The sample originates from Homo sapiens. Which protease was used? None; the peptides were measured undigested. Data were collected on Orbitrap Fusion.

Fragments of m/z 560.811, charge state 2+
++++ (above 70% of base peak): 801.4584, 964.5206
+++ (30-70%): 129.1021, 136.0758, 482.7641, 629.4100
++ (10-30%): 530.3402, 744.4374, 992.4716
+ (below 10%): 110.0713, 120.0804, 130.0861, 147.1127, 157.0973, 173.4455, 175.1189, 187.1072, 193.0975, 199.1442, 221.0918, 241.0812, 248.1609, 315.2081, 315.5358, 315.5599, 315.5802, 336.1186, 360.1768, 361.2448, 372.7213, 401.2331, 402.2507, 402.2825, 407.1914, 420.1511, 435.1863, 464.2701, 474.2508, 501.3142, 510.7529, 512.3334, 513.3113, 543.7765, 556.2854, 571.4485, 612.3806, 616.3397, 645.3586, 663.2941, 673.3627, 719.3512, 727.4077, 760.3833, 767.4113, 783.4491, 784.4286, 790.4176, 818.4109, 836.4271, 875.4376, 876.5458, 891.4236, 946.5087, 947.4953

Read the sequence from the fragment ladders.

Converting the precursor at m/z 560.811 (2+) to neutral mass gives 1119.607 Da.

In the y series, reading runs from the C-terminus and begins at water plus a proton (19.018):
y1 147.1127: +128.0949 = K
y3 402.2825: +255.1698 = a gap consistent with R + V
y4 530.3402: +128.0577 = Q
y5 629.4100: +99.0698 = V
y6 744.4374: +115.0274 = D
y7 801.4584: +57.0210 = G
y8 964.5206: +163.0622 = Y
Mass difference, last y ion to MH+: 156.09 = a gap consistent with R, or G + V

The b ladder begins at 1.007 (a proton) and is read from the N-terminus:
b ion 157.0973: +156.0900 = a gap consistent with R, or G + V
b ion 875.4376: +718.3403 = a stretch of undetermined residues
End of the b ladder to MH+ - H2O: 227.17 = a gap consistent with K + V

Joining the ladders at b 875.4376 and y 402.2825: 156.10 = R
Joining the ladders at b 875.4376 and y 147.1127: 99.07 = V

Sequence with mass gaps: (156.0900 Da)YGDVQRVK.

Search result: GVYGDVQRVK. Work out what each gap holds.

The gap of 156.0900 is GV, calculated 156.090.
Calculated mass 1119.604 Da; observed 1119.607 Da.

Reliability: confident, 99%
Peak annotations: a(2) = 129.1021 | y(1)-NH3 = 130.0861 | imm. Y = 136.0758 | y(1) = 147.1127 | b(2) = 157.0973 | int. YG-CO = 193.0975 | int. YG = 221.0918 | y(5)²⁺ = 315.2081 | int. YGD = 336.1186 | y(6)²⁺ = 372.7213 | y(7)²⁺ = 401.2331 | y(3) = 402.2825 | int. VYGD = 435.1863 | y(8)-NH3²⁺ = 474.2508 | y(8)²⁺ = 482.7641 | y(4)-H2O = 512.3334 | y(4)-NH3 = 513.3113 | y(4) = 530.3402 | y(5)-NH3 = 612.3806 | y(5) = 629.4100 | y(6)-NH3 = 727.4077 | y(6) = 744.4374 | y(7)-H2O = 783.4491 | y(7)-NH3 = 784.4286 | y(7) = 801.4584 | b(8) = 875.4376 | y(8)-H2O = 946.5087 | y(8)-NH3 = 947.4953 | y(8) = 964.5206